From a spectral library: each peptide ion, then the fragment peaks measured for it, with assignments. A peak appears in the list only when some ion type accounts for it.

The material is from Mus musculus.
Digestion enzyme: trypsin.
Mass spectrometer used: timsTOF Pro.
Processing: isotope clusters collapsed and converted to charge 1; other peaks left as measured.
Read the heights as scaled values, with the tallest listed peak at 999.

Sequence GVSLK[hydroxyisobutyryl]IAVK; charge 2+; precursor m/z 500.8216
244.1266|20 b3
317.2148|22 y3
379.2621|18 y6++
415.2532|27 int(SLK[hydroxyisobutyryl])
430.2999|29 y4
644.4318|264 y5
666.4150|19 b6-H2O
737.4515|12 b7-H2O
755.4619|10 b7
757.5142|150 y6
844.5472|999 y7
Conf.: strong, 90%

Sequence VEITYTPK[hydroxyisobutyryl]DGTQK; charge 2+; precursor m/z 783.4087
342.2029|71 b3
366.1667|17 int(TYT)
425.2415|81 b4-H2O
430.2254|12 y7++
433.2388|60 y4
443.2486|176 b4
479.2486|28 int(ITYT)
480.7543|15 y8++
588.3046|230 b5-H2O
606.3135|78 b5
660.8474|16 y11-NH3++
689.3514|176 b6-H2O
707.3630|231 b6
762.4020|44 y6
842.4316|16 y7-NH3
859.4531|999 y7
960.5018|677 y8
1018.5347|14 b8
1123.5677|473 y9
1206.5907|51 y10-H2O
1224.6158|401 y10
1337.7017|392 y11
1565.8103|461 p
Conf.: strong, 90%